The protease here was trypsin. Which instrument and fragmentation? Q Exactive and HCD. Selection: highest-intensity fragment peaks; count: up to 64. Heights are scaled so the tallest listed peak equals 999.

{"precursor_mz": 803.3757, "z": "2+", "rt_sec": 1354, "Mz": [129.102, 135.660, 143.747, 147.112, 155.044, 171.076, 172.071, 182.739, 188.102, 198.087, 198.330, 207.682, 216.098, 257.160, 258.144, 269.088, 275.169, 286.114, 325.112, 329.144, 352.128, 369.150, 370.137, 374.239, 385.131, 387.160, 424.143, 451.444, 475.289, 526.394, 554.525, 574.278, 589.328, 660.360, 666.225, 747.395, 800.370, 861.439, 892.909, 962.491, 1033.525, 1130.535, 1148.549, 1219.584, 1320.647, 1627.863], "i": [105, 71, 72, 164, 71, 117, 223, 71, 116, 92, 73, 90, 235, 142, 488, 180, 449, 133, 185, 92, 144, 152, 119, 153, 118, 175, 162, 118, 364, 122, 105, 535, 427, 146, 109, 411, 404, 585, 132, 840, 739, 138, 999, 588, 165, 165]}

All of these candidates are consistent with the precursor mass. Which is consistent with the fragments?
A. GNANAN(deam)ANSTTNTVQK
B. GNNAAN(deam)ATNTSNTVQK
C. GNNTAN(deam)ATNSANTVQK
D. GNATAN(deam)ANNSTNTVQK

C fits best. The b and y ion matches total 6 for A, 8 for B, 16 for C and 6 for D.

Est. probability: 0.99
Peak assignments: 129.102 [y1-18] | 147.112 [y1] | 155.044 [b2-17] | 172.071 [b2] | 188.102 [internal NT-28] | 198.087 [internal NT-18] | 216.098 [internal NT] | 257.160 [y2-18] | 258.144 [y2-17] | 269.088 [b3-17] | 275.169 [y2] | 286.114 [b3] | 369.150 [b4-18] | 370.137 [b4-17] | 374.239 [y3] | 387.160 [b4] | 475.289 [y4] | 589.328 [y5] | 660.360 [y6] | 747.395 [y7] | 861.439 [y8] | 962.491 [y9] | 1033.525 [y10] | 1130.535 [y11-18] | 1148.549 [y11] | 1219.584 [y12] | 1320.647 [y13]